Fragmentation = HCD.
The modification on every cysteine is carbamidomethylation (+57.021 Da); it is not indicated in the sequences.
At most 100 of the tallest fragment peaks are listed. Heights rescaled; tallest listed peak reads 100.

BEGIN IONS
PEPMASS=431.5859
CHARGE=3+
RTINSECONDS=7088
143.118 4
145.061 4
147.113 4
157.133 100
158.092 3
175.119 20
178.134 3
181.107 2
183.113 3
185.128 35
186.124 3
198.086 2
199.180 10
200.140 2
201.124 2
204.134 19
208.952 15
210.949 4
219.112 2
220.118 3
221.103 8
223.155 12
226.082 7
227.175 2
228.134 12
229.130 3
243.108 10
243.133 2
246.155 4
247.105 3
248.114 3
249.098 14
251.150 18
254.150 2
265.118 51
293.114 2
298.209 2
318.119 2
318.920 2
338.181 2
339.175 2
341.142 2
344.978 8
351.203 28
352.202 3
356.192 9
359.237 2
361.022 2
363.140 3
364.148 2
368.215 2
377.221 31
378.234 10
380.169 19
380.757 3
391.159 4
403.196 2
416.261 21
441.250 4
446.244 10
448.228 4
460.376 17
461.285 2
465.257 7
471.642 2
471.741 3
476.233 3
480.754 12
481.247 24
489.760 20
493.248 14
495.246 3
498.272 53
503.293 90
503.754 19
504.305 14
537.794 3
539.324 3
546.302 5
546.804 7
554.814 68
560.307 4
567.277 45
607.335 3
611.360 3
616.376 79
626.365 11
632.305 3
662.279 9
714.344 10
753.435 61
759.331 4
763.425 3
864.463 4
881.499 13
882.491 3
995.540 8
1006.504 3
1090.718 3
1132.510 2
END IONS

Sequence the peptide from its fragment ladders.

Charge 3+ and m/z 431.5859 put the neutral mass of the precursor at 1291.736 Da.

y ladder from the C-terminus, baseline water + proton = 19.018:
y1 175.119: +156.101 = R
y2 246.155: +71.036 = A
y3 359.237: +113.082 = L/I
y4 416.261: +57.024 = G
y5 503.293: +87.032 = S
y6 616.376: +113.083 = L/I
y7 753.435: +137.059 = H
y8 881.499: +128.064 = Q
y9 995.540: +114.041 = N
What is left from the last y ion to MH+: 297.20 = a gap, left open

b ladder, starting at 1.007 for a proton, read from the N-terminus:
b2 185.128: +184.121 = maybe A + L/I; order not shown
b3 298.209: +113.081 = L/I

These singly charged ions give only part of the sequence: [gap 184.121]LNQHLSGLAR. Each L may be isoleucine.

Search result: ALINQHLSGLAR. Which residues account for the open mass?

184.121 = AL (calculated 184.121)
Whole peptide: calculated 1291.736 Da, measured 1291.736.

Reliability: confident
Fragment ions:
175.119: y1
246.155: y2
359.237: y3
416.261: y4
503.293: y5
616.376: y6
753.435: y7
377.221: y7^2
881.499: y8
441.250: y8^2
995.540: y9
498.272: y9^2
554.814: y10^2
611.360: y11^2
185.128: b2
298.209: b3
158.092: y1-NH3
229.130: y2-NH3
368.215: y7-H2O^2
864.463: y8-NH3
489.760: y9-NH3^2
546.302: y10-NH3^2
157.133: a2
145.061: internal SG
183.113: internal LS-H2O
199.180: internal LI-CO
200.140: internal IN-CO
201.124: internal LS
223.155: internal HL-CO
227.175: internal LI
228.134: internal IN
243.108: internal NQ
251.150: internal HL
338.181: internal HLS
356.192: internal INQ
380.169: internal NQH
493.248: internal INQH